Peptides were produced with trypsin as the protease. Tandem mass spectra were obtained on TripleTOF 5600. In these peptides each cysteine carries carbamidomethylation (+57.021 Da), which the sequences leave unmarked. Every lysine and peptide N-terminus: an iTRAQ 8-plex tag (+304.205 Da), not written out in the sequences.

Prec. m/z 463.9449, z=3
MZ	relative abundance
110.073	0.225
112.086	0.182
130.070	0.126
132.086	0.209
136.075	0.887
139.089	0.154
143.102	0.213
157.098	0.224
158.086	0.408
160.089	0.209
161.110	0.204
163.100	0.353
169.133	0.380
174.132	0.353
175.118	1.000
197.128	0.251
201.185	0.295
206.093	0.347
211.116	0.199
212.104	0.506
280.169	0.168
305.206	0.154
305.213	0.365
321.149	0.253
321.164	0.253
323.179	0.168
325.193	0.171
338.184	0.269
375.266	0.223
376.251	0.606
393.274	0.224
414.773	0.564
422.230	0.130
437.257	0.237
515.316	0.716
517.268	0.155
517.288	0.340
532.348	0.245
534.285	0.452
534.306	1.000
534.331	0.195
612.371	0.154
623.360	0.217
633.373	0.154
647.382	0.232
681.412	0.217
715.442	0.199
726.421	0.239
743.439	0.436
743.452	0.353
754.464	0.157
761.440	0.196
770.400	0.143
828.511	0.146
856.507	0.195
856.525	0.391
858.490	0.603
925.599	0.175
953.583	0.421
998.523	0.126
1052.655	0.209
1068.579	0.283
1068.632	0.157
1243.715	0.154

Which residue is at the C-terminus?
Arginine, i.e. R.

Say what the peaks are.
{"175.118": "y1 +R", "338.184": "y2 +Y", "437.257": "y3 +V", "534.306": "y4 +P", "647.382": "y5 +I", "761.440": "y6 +N", "858.490": "y7 +P", "376.251": "b1 +A", "532.348": "b2 +R", "743.452": "b4 +PN", "856.525": "b5 +I", "953.583": "b6 +P", "1052.655": "b7 +V", "517.268": "y4-NH3", "515.316": "b2-NH3", "612.371": "b3-NH3", "726.421": "b4-NH3", "169.133": "internal PV-CO", "197.128": "internal PV", "212.104": "internal PN", "112.086": "immonium R-NH3", "136.075": "immonium Y", "305.213": "tag ion"}

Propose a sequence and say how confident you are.
ARPNIPVYR
Assignment confidence: near certain
Next best: nothing close

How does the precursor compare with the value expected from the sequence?
A theoretical m/z of 463.9471 puts the error at -4.8 ppm.

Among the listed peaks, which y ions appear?
y1, y2, y3, y4, y5, y6 and y7.